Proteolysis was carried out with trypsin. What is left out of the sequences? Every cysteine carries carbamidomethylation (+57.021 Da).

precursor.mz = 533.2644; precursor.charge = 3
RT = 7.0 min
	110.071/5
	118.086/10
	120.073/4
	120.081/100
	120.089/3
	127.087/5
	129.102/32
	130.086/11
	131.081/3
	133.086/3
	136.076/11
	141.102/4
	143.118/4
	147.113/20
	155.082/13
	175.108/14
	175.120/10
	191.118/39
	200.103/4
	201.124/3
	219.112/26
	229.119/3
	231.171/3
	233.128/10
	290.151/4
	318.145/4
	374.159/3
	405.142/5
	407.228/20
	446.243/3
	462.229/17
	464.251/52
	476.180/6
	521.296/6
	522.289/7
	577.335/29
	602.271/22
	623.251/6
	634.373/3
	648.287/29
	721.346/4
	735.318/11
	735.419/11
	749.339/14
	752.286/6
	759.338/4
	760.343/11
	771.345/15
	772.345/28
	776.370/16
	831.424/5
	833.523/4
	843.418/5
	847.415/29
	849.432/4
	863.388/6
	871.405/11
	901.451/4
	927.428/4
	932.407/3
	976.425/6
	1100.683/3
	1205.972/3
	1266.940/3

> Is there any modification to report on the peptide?
The answer is no.

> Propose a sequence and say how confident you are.
GCRVEFNSAIGPYK
P(correct): 99%

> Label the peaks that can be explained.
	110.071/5 ?
	118.086/10 ?
	120.073/4 ?
	120.081/100 imm(F)
	120.089/3 ?
	127.087/5 ?
	129.102/32 y(1)-H2O+
	130.086/11 y(1)-NH3+
	131.081/3 ?
	133.086/3 ?
	136.076/11 imm(Y)
	141.102/4 ?
	143.118/4 ?
	147.113/20 y(1)+
	155.082/13 ?
	175.108/14 ?
	175.120/10 ?
	191.118/39 ?
	200.103/4 ?
	201.124/3 ?
	219.112/26 ?
	229.119/3 ?
	231.171/3 ?
	233.128/10 ?
	290.151/4 ?
	318.145/4 internal-GPY
	374.159/3 b(3)+
	405.142/5 ?
	407.228/20 y(3)+
	446.243/3 y(4)-H2O+
	462.229/17 ?
	464.251/52 y(4)+
	476.180/6 ?
	521.296/6 ?
	522.289/7 ?
	577.335/29 y(5)+
	602.271/22 b(5)+
	623.251/6 ?
	634.373/3 ?
	648.287/29 ?
	721.346/4 a(6)+
	735.318/11 ?
	735.419/11 ?
	749.339/14 b(6)+
	752.286/6 ?
	759.338/4 ?
	760.343/11 ?
	771.345/15 ?
	772.345/28 ?
	776.370/16 ?
	831.424/5 ?
	833.523/4 ?
	843.418/5 ?
	847.415/29 ?
	849.432/4 ?
	863.388/6 b(7)+
	871.405/11 ?
	901.451/4 ?
	927.428/4 ?
	932.407/3 b(8)-H2O+
	976.425/6 ?
	1100.683/3 ?
	1205.972/3 ?
	1266.940/3 ?
Likely co-fragmented peptide: M(+15.99)EQAFELSDASAER, charge 3, m/z 533.90; its peaks: 175.120 y(1)+ | 405.142 b(3)+ | 462.229 y(4)+ | 476.180 b(4)+ | 623.251 b(5)+ | 752.286 b(6)+